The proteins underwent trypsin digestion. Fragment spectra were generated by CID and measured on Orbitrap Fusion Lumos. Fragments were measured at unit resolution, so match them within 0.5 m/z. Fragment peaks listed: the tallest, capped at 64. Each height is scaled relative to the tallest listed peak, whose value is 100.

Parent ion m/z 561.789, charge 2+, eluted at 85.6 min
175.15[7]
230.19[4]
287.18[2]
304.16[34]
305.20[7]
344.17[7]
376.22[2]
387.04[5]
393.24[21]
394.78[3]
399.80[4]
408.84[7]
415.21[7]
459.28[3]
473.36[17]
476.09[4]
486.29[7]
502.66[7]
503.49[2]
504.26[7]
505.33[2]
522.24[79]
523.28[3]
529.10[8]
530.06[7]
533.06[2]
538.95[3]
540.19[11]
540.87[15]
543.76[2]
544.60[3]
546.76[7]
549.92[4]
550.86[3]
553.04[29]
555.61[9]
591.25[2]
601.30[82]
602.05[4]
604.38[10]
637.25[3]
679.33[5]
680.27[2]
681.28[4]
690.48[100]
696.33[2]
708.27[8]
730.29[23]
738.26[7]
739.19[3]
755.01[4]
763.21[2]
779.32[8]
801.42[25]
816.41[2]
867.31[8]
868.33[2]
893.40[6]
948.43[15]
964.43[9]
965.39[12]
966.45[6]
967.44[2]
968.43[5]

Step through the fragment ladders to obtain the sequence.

The neutral mass of the precursor (m/z 561.789, 2+) is 1121.563 Da.

y series, C-terminal end first, starting from the mass of water plus a proton (19.018):
y1 175.15: +156.13 = R
y3 393.24: +218.09 = a gap that could be A + F, or A + M(+15.99), or M + S
y4 522.24: +129.00 = E
y5 637.25: +115.01 = D
y6 708.27: +71.02 = A
y7 779.32: +71.05 = A
From the end of the y ladder to the whole peptide (MH+): 343.25 = N with the terminal +229.16

The b-ion series, read from the N-terminus, with a start of 1.007 (one proton):
b1 344.17: +343.16 = N with the terminal +229.16
b2 415.21: +71.04 = A
b3 486.29: +71.08 = A
b4 601.30: +115.01 = D
b5 730.29: +128.99 = E
b6 801.42: +71.13 = A
b7 948.43: +147.01 = F
Going from the last b ion to the whole peptide (MH+ minus water): 156.13 = R

The match is (+229.16)-NAADEAFR (calculated mass 1121.567 Da).

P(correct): 0.99
Peak labels:
  601.30 b4
  522.24 y4
  304.16 y2-H2O
  553.04 precursor-H2O(2+)
  801.42 b6
  730.29 b5
  393.24 y3
  948.43 b7
  708.27 y6
  779.32 y7
  344.17 b1
  175.15 y1
  504.26 y4-H2O
  415.21 b2
  486.29 b3
  637.25 y5
  523.28 y4+i
  505.33 y4-H2O+i
  376.22 y3-NH3